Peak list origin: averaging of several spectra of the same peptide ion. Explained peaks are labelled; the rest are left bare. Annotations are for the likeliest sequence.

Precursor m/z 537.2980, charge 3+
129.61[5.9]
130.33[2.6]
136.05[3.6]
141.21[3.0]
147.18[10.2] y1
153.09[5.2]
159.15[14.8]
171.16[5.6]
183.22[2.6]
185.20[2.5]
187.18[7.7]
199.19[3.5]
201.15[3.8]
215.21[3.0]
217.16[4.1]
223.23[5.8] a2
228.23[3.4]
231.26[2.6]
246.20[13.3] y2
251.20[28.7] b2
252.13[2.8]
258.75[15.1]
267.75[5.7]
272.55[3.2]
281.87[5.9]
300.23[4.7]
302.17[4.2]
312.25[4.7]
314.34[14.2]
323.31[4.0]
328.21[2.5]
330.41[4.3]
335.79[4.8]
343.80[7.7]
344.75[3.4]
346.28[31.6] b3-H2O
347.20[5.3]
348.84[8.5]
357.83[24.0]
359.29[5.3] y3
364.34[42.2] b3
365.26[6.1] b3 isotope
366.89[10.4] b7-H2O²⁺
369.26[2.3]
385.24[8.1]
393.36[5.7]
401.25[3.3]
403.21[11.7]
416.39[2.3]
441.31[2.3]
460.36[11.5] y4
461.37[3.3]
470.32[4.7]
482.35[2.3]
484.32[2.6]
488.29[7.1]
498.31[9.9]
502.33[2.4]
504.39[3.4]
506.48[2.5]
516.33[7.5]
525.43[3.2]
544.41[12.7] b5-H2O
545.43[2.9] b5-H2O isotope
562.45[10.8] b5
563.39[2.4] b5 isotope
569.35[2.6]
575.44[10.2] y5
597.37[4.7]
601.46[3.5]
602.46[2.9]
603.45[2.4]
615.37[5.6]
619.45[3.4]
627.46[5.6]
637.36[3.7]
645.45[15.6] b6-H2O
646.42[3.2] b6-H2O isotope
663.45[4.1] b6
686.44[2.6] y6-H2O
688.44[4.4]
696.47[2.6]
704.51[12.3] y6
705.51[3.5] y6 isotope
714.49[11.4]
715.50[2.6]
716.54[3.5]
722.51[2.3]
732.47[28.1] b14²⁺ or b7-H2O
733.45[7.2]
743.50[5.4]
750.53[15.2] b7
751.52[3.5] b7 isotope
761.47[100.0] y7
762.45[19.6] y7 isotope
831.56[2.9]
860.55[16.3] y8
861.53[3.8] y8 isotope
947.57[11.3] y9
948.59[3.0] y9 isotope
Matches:
1) HLLPTTSVGEDTIVK (99%)
Modified residues: none
Monoisotopic mass: 1608.8723 Da
Bonds covered: 12 of 14

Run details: Biological source: Zea mays. Frag. method: HCD. Fragment masses are of low resolution, good to about 0.5 m/z.